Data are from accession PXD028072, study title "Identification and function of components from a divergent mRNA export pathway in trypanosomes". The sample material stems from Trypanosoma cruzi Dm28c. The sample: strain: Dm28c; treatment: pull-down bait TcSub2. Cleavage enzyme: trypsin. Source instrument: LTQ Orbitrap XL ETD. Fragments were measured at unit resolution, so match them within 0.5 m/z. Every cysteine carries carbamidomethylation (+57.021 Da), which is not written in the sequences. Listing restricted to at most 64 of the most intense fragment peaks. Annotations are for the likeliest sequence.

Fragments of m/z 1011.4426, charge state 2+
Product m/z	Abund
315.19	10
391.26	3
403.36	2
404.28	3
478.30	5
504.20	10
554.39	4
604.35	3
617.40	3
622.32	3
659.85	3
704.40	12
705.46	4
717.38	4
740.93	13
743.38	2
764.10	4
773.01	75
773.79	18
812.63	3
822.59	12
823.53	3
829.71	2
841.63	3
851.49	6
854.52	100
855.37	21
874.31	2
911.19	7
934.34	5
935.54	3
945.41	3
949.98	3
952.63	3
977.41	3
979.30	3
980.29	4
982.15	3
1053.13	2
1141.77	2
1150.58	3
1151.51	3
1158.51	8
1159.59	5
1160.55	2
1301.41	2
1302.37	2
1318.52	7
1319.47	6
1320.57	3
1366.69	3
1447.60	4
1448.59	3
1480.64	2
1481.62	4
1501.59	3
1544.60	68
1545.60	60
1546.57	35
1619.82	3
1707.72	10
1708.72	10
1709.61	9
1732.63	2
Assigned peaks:
| m/z | ion |
|---|---|
| 315.19 | b3 |
| 403.36 | y3 |
| 478.30 | b4 |
| 504.20 | y4 |
| 617.40 | y5 |
| 704.40 | y6 or b6 |
| 773.01 | y12(2+) |
| 851.49 | y7 |
| 854.52 | y13(2+) |
| 1158.51 | y9 |
| 1159.59 | y9 iso1 |
| 1447.60 | y11 |
| 1448.59 | y11 iso1 |
| 1501.59 | b12-NH3 |
| 1544.60 | y12 |
| 1545.60 | y12 iso1 |
| 1619.82 | b13 |
| 1707.72 | y13 |
| 1708.72 | y13 iso1 |
| 1732.63 | b14 |
Possible peptides:
* NSIYPECCFM(+15.99)SLTLDR | secure, 99%
PTMs: oxidation on M10; Theoretical neutral mass: 2020.8693 Da; Mass error: +0.7 ppm; Matched intensity: 63%; Backbone bonds with an ion: 9 of 15; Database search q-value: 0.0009; Source protein: RRM domain-containing protein (TCDM_04393, V5BL51); Observed mass: 2020.871 Da; Residues the ladder does not order: N1-I3, E6-C7, C8-F9, M10-S11, D15-R16